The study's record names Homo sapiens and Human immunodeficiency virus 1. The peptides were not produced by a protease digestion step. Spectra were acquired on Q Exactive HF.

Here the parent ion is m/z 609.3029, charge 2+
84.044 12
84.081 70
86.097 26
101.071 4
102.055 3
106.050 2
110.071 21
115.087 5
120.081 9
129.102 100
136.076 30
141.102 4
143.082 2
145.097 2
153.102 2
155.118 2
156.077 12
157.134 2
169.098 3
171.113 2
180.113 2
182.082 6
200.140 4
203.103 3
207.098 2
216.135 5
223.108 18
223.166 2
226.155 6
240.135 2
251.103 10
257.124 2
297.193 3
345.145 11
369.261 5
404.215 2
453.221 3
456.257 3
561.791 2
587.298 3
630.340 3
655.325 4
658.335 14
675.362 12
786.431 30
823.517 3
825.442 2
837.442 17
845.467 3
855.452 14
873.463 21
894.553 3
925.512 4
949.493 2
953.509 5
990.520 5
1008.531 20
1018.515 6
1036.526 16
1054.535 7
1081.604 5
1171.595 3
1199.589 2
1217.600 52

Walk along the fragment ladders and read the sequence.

Precursor (2+) at m/z 609.3029: neutral mass 1216.591 Da.

For the b series, read from the N-terminus and start from a proton (1.007):
b(n) 456.257: +455.250 = an open gap
b(n) 587.298: +131.041 = M
b(n) 658.335: +71.037 = A
b(n) 786.431: +128.096 = K
b(n) 873.463: +87.032 = S
b(n) 1036.526: +163.063 = Y
Step from the last b ion to MH+ less water: 163.06 = Y

Partial sequence: [455.250]MAKSYY.

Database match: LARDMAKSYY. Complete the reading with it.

- LARD: calculated 455.249, observed 455.250
The peptide's calculated mass is 1216.591 Da.

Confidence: 0.99
Ion assignments: y1 = 182.082, y2 = 345.145, b4 = 456.257, b5 = 587.298, b6 = 658.335, b7 = 786.431, b8 = 873.463, b9 = 1036.526, b8-H2O = 855.452, b9-H2O = 1018.515, a2 = 157.134, a6 = 630.340, a8 = 845.467, a9 = 1008.531, precursor = 1217.600, immonium K-NH3 = 84.081, immonium L/I = 86.097, immonium Y = 136.076